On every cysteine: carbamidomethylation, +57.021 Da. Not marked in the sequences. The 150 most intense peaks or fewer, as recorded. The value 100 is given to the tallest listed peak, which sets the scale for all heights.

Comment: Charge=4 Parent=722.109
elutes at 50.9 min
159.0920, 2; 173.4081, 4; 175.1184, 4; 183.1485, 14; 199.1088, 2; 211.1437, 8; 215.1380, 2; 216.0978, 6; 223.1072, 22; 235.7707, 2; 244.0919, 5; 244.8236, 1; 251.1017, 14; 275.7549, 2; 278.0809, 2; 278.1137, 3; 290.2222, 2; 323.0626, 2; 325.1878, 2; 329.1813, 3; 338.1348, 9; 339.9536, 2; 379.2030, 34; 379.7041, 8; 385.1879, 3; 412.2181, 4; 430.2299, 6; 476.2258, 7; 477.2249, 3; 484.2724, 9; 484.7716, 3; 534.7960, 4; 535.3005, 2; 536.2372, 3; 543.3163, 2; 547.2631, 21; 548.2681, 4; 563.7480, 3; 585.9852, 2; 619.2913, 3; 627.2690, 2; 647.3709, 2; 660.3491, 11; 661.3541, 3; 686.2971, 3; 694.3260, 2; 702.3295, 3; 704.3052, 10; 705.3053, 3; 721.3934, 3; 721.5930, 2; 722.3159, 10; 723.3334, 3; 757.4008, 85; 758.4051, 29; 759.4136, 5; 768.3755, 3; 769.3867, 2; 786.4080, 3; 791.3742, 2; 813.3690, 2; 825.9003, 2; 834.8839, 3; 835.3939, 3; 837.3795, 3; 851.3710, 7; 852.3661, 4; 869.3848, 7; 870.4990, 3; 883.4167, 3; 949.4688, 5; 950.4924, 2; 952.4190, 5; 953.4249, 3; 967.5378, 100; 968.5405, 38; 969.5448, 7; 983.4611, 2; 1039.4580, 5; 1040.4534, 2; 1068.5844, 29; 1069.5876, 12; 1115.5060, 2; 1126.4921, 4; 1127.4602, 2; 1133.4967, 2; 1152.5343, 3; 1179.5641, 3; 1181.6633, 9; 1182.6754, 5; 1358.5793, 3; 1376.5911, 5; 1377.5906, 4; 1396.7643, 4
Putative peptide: SYSPTWFTYNELSQITPLPIAWDR, probability 0.99
Calculated monoisotopic mass: 2884.4072 Da
Bonds covered: 15 of 23
Protein: Periplasmic oligopeptide-binding protein (oppA, A0A0D8FXN5)
Location: 191-214
Protein's organism: Ferrimicrobium acidiphilum
Precursor neutral mass: 2884.407 Da
Residues the ladder does not order: S1-Y2, P4-T5, W6-F7, T8-Y9, N10-E11, S13-Q14, P17-L18, W22-D23
Assignments:
| m/z | ion |
|---|---|
| 159.0920 | immonium W |
| 175.1184 | y1 |
| 183.1485 | int PL-28 |
| 199.1088 | int PT |
| 211.1437 | int PL |
| 215.1380 | int IT |
| 216.0978 | int SQ |
| 223.1072 | a2 |
| 244.0919 | int NE |
| 251.1017 | b2 |
| 278.1137 | int YN |
| 329.1813 | int LSQ |
| 338.1348 | b3 |
| 379.2030 | y6^2 |
| 379.7041 | y6^2 iso1 |
| 385.1879 | int PTW |
| 430.2299 | int SQIT |
| 476.2258 | y3 |
| 477.2249 | y3 iso1 |
| 484.2724 | y8^2 |
| 484.7716 | y8^2 iso1 |
| 534.7960 | y9^2 |
| 535.3005 | y9^2 iso1 |
| 536.2372 | b5 |
| 547.2631 | y4 |
| 548.2681 | y4 iso1 |
| 660.3491 | y5 |
| 661.3541 | y5 iso1 |
| 704.3052 | b6-18 |
| 705.3053 | b6-18 iso1 |
| 757.4008 | y6 |
| 758.4051 | y6 iso1 |
| 759.4136 | y6 iso2 |
| 851.3710 | b7-18 |
| 869.3848 | b7 |
| 952.4190 | b8-18 |
| 953.4249 | b8-18 iso1 |
| 967.5378 | y8 |
| 968.5405 | y8 iso1 |
| 969.5448 | y8 iso2 |
| 1068.5844 | y9 |
| 1069.5876 | y9 iso1 |
| 1133.4967 | b9 |
| 1181.6633 | y10 |
| 1182.6754 | y10 iso1 |
| 1358.5793 | b11-18 |
| 1376.5911 | b11 |
| 1377.5906 | b11 iso1 |
| 1396.7643 | y12 |

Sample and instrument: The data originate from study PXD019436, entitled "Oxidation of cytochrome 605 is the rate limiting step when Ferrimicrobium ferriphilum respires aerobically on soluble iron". The sample was obtained from Ferrimicrobium acidiphilum DSM 19497. Sample details: strain: DSM 19497; material: cells. Digestion of the proteins employed trypsin. Data were collected with HCD fragmentation on Orbitrap Fusion.